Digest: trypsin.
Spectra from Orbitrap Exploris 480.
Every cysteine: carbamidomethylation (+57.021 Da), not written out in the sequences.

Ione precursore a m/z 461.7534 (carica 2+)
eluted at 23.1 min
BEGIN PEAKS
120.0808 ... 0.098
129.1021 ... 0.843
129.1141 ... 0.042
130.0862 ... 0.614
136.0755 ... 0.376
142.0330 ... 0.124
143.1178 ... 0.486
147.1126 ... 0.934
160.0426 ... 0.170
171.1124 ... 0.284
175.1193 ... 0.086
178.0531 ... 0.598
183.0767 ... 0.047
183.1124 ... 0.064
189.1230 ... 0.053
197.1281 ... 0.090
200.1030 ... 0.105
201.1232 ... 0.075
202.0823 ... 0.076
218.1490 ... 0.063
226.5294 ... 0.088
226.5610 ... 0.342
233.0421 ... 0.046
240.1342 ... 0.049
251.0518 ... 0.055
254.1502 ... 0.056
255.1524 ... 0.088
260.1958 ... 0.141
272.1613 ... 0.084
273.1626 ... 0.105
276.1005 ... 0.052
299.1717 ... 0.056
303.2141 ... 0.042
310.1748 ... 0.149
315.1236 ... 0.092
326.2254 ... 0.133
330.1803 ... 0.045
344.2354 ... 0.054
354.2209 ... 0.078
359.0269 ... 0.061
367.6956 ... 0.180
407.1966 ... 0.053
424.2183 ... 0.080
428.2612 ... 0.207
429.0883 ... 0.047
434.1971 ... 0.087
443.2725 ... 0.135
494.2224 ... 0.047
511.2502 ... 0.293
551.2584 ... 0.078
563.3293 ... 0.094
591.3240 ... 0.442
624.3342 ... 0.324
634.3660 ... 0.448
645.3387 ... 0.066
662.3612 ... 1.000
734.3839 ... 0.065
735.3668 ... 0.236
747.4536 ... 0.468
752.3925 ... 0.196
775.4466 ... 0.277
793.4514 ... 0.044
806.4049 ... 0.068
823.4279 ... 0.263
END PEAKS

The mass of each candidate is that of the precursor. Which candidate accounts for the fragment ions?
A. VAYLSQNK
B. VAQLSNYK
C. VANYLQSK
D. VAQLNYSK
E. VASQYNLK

B
Ion matches (b and y): 5 for A, 9 for B, 4 for C, 7 for D and 5 for E.

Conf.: firm, 99%
Ion assignments: {"147.1126": "y1+", "310.1748": "y2+", "424.2183": "y3+", "511.2502": "y4+", "624.3342": "y5+", "752.3925": "y6+", "823.4279": "y7+", "171.1124": "b2+", "299.1717": "b3+", "129.1021": "y1-H2O+", "130.0862": "y1-NH3+", "494.2224": "y4-NH3+", "734.3839": "y6-H2O+", "735.3668": "y6-NH3+", "367.6956": "y6-H2O++", "806.4049": "y7-NH3+", "143.1178": "a2+", "136.0755": "immonium Y"}